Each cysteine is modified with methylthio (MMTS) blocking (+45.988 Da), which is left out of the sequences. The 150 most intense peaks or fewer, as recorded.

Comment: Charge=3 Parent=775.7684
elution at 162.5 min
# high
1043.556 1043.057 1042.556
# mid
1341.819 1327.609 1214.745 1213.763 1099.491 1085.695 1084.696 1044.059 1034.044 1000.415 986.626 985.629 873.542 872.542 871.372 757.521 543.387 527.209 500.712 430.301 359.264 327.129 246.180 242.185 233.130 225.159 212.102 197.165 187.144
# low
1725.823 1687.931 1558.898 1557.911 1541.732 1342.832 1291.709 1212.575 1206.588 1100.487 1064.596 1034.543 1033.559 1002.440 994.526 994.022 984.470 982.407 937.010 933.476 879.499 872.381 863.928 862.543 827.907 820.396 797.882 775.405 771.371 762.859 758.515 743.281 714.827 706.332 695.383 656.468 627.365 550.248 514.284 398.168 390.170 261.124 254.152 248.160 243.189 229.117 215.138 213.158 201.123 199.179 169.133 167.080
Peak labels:
- 246.18: y2 +VK
- 359.26: y3 +L
- 430.30: y4 +A
- 543.39: y5 +L
- 656.47: y6 +I
- 757.52: y7 +T
- 872.54: y8 +D
- 985.63: y9 +I
- 1084.70: y10 +V
- 1341.82: y12 +KE
- 1557.91: y14 +SE
- 879.50: y16(2+) +AE
- 937.01: y17(2+) +D
- 994.02: y18(2+) +N
- 1042.56: y19(2+) +P
- 242.19: b2 +LK
- 984.47: b9
- 1033.56: y19-18(2+)
- 1034.04: y19-17(2+)
- 225.16: b2-17
- 187.14: int. TI-28
- 201.12: int. EV-28
- 212.10: int. PN
- 213.16: int. VI
- 215.14: int. TI
- 229.12: int. EV
- 327.13: int. PND
- 398.17: int. PNDA
- 527.21: int. PNDAE
- 243.19: b2 isotope
- 873.54: y8 isotope
- 986.63: y9 isotope
- 994.53: y18(2+) isotope
- 1034.54: y19-17(2+) isotope
- 1043.06: y19(2+) isotope
- 1043.56: y19(2+) 2nd isotope
- 1044.06: y19(2+) 3rd isotope
- 1085.70: y10 isotope
- 1342.83: y12 isotope
Call: LKPNDAESEKEVIDTILALVK - 0.99
Chemical formula: C103H177N25O35; Monoisotopic mass: 2324.2839 Da; Precursor mass error: -0.2 ppm; Bond coverage: 15 of 20; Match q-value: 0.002; Protein match: Pyruvate decarboxylase isozyme 1 (PDC1, P06169); Residues: 189-209; Species: Saccharomyces cerevisiae; Cleavage: one end was not made by the enzyme; Order taken from the database: L1-K2, A6-E7, S8-E9, K10-E11, V20-K21

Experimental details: Source organism: Saccharomyces cerevisiae. Sample details: material: whole cell lysate, affinity pulldown eluate; medium: YPD; time: mid-exponential phase. The enzyme used for digestion was trypsin. The experiment used Q Exactive as its mass spectrometer.